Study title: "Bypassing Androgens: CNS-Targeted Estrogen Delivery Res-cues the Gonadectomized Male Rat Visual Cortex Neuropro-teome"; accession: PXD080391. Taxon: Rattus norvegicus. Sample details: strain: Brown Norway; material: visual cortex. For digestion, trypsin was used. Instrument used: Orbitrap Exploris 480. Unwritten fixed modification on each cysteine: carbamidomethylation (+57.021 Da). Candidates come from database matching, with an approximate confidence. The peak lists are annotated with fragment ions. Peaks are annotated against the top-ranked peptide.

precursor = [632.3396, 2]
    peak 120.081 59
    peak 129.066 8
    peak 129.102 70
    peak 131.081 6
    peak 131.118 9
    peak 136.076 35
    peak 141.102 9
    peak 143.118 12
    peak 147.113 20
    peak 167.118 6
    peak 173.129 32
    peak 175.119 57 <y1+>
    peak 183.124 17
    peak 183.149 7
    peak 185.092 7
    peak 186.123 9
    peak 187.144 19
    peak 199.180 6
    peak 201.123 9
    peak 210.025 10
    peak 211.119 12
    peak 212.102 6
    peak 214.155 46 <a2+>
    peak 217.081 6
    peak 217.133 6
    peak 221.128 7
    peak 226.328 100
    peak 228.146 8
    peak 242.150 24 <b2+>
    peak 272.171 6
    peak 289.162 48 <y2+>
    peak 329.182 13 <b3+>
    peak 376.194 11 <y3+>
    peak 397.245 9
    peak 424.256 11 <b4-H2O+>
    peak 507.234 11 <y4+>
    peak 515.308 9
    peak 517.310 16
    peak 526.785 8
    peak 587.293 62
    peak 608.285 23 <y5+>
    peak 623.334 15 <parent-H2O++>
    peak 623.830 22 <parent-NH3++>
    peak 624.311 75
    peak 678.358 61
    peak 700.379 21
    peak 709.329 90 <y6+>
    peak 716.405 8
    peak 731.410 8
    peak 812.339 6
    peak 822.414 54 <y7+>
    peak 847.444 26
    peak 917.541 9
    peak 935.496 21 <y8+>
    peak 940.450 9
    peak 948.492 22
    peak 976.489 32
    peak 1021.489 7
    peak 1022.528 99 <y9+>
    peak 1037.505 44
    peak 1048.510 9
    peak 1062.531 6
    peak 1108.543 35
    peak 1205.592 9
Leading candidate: QLSLLTTMSNR
Match probability: 0.99
Other contenders: n/a
Chemical formula: C52H94N16O18S; Share of listed intensity explained: 35%; Backbone bonds with an ion: 9 of 10; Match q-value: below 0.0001; Organism: Rattus norvegicus
Probable co-eluting peptide: RAPFDLFENR/2 at m/z 632.83, with 228.146 b2+, 587.293 b5+, 678.358 y5+, 700.379 b6+, 847.444 b7+, 940.450 y7+, 976.489 b8+, 1037.505 y8+, 1108.543 y9+